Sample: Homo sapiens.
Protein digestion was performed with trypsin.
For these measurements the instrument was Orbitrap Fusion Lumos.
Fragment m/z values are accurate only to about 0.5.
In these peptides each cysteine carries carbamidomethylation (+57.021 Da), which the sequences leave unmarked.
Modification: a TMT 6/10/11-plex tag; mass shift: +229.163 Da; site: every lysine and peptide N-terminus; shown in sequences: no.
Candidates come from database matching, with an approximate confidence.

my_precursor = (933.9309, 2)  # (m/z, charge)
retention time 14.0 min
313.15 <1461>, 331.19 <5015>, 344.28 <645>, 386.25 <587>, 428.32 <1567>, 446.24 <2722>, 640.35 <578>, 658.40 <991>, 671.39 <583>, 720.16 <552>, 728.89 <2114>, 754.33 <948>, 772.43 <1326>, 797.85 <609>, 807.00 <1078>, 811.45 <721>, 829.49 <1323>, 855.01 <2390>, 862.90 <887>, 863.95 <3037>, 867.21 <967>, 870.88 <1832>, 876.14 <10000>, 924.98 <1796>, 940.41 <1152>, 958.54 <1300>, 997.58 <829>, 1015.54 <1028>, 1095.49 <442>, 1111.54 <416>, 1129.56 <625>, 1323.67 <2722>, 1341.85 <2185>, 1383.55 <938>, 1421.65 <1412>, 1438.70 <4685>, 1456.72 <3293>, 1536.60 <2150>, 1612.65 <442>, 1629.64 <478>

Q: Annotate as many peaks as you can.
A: [(313.15, "y3-H2O"), (331.19, "y3"), (386.25, "b1"), (428.32, "y4-H2O"), (446.24, "y4"), (640.35, "y6-H2O"), (658.40, "y6"), (720.16, "b11-H3PO4(2+)"), (754.33, "y7-H2O"), (772.43, "y7"), (811.45, "b5-H3PO4"), (924.98, "parent-H2O(2+)"), (940.41, "y9-H2O"), (958.54, "y9"), (997.58, "b7-H3PO4"), (1095.49, "b7"), (1111.54, "b8-H3PO4"), (1323.67, "b10-H3PO4"), (1383.55, "y13-H3PO4"), (1421.65, "b10"), (1438.70, "b11-H3PO4"), (1536.60, "b11")]

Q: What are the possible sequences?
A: RS(ph)VQEGENPDDGVR - 99%